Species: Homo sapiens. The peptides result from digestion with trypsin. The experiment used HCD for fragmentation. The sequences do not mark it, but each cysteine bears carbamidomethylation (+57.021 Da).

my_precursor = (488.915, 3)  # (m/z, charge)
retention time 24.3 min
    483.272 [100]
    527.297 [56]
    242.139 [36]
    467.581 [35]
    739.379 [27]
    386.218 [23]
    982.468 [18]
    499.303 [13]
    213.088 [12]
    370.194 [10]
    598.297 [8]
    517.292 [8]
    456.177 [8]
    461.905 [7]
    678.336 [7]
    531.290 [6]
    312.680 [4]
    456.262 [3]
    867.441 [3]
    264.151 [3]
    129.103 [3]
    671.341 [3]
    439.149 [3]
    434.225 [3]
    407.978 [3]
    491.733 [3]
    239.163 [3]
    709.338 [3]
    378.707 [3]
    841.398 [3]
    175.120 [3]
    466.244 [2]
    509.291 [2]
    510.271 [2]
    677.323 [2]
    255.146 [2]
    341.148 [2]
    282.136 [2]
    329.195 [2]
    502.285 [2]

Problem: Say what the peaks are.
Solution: 175.120: y1 | 329.195: y3 | 386.218: y4 | 483.272: y5 | 242.139: y5 2+ | 598.297: y6 | 456.262: b3 | 527.297: b4 | 264.151: b4 2+ | 312.680: b5 2+ | 739.379: b6 | 370.194: b6 2+ | 867.441: b7 | 434.225: b7 2+ | 982.468: b8 | 491.733: b8 2+ | 255.146: y2-NH3 | 466.244: y5-NH3 | 709.338: y7-NH3 | 509.291: b4-H2O | 510.271: b4-NH3 | 499.303: a4 | 213.088: internal-PD | 341.148: internal-PDQ | 456.177: internal-PDQD

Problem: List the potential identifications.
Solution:
1. (ac)-KREAPDQDPGGPR (confidence 99%)

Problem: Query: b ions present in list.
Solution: b3, b4, b5, b6, b7 and b8.